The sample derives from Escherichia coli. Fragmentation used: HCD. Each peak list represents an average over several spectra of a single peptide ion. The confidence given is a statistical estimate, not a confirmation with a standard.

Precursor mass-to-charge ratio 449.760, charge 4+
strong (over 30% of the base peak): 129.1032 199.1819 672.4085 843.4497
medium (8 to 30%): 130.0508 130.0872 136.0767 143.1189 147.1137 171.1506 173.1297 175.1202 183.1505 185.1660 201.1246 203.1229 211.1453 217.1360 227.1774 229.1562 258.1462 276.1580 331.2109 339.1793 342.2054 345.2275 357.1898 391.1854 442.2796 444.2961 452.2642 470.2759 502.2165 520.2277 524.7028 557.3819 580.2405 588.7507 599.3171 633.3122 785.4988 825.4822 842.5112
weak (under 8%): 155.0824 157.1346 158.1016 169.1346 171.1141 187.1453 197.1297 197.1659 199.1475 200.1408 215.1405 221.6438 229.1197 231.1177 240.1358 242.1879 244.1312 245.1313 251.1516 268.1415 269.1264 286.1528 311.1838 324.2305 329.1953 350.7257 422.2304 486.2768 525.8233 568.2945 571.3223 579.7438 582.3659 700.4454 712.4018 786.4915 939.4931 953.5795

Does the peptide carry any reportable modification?
Nope.

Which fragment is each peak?
129.1032 -> y1-H2O, 843.4497 -> y7, 599.3171 -> b5, 470.2759 -> b4, 258.1462 -> y2-H2O, 520.2277 -> y4, 276.1580 -> y2, 357.1898 -> b3, 147.1137 -> y1, 825.4822 -> b7, 502.2165 -> y4-H2O, 452.2642 -> b4-H2O, 130.0872 -> y1-NH3, 339.1793 -> b3-H2O, 391.1854 -> y3, 633.3122 -> y5, 442.2796 -> a4, 286.1528 -> b2, 953.5795 -> b8, 712.4018 -> b6, 582.3659 -> b10^2, 486.2768 -> y8^2, 329.1953 -> a3, 568.2945 -> internal PLLED, 571.3223 -> a5, 525.8233 -> b9^2, 269.1264 -> b2-NH3, 268.1415 -> b2-H2O, 324.2305 -> internal PLL, 422.2304 -> y7^2

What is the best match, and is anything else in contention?
ERALELLKPLLEDEK [99%]

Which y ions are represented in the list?
y1, y2, y3, y4, y5, y7 and y8.

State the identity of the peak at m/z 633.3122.
m/z 633.3122 is due to y5, that is, the last 5 residues (LEDEK), charge 1+.